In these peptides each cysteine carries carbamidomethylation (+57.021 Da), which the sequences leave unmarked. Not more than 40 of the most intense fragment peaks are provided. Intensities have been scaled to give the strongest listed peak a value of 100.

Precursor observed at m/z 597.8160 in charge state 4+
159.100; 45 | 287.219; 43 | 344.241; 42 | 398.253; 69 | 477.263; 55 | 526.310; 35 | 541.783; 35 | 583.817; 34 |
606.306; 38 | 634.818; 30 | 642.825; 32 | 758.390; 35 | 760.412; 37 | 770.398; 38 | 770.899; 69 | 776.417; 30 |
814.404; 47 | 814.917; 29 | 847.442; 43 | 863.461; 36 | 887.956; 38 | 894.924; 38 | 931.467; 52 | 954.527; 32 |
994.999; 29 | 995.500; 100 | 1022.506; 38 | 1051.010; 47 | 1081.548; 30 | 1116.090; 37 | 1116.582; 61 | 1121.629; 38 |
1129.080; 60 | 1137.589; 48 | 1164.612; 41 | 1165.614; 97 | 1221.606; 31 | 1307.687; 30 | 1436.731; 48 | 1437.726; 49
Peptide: VLDTSVAYVRGEENLAGWRPR
Chance of being right: 90%
Alternative assignments: -
Mods: none | Chemical formula: C105H166N32O32 | Calculated monoisotopic mass: 2387.2346 Da | Matched intensity: 30% | Bond coverage: 6 of 20 | Order not fixed by the main ion series: L2-R10, N14-P20
Peak annotations: {"z1": 159.10, "z8++": 477.26, "z9++": 541.78, "z10++": 606.31, "z11++": 634.82, "z20+++": 758.39, "c10": 1121.63, "c12": 1307.69, "c13": 1436.73, "c20++": 1116.09, "z8+H": 954.53, "c20++ 13C": 1116.58, "c13 13C": 1437.73}

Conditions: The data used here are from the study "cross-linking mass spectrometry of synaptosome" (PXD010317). The sample originates from Mus musculus. Sample conditions: run type: fraction series; strain: C57BL/6; material: hippocampus; extract: synaptosome fraction; treatment: DSSO cross-linking; fraction: SCX fraction 19. Proteins were proteolysed with trypsin. Peptides were fragmented with ETD and the spectra were recorded on LTQ Orbitrap Elite.